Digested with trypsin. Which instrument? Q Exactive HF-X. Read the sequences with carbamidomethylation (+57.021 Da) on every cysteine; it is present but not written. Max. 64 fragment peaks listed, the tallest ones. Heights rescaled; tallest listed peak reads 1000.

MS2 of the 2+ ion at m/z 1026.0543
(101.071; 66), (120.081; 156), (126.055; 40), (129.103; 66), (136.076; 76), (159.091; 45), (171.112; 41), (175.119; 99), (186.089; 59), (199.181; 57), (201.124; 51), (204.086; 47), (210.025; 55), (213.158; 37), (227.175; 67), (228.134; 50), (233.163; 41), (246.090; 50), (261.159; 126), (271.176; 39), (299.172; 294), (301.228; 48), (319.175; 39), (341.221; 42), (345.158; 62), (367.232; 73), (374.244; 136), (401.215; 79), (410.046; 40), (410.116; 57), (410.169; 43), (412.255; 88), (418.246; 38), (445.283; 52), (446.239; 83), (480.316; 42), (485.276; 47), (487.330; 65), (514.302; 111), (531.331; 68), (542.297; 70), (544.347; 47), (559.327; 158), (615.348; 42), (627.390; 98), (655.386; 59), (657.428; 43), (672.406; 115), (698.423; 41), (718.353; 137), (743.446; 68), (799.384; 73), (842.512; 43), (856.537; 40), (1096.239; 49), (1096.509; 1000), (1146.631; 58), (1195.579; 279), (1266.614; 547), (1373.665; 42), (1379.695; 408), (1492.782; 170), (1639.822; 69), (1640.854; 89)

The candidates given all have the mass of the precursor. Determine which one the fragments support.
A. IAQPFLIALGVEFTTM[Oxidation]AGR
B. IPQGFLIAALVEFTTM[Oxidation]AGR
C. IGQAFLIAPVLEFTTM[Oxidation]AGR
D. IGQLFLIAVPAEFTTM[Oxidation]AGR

The answer is IGQLFLIAVPAEFTTM[Oxidation]AGR, option D.

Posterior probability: 0.99
Marked peaks: 101.071 Imm-Q | 120.081 Imm-F | 171.112 b2 | 175.119 y1 | 186.089 internal GQ | 199.181 internal LI-CO | 227.175 internal LI | 233.163 internal LF-CO | 261.159 internal LF | 271.176 a3 | 299.172 b3 | 374.244 internal LFL | 412.255 b4 | 445.283 internal FLIA | 446.239 internal GQLF | 487.330 internal LFLI | 531.331 a5 | 542.297 b5-NH3 | 559.327 b5 | 655.386 b6-NH3 | 672.406 b6 | 799.384 y7 | 856.537 b8 | 1096.509 y10 | 1195.579 y11 | 1266.614 y12 | 1379.695 y13 | 1492.782 y14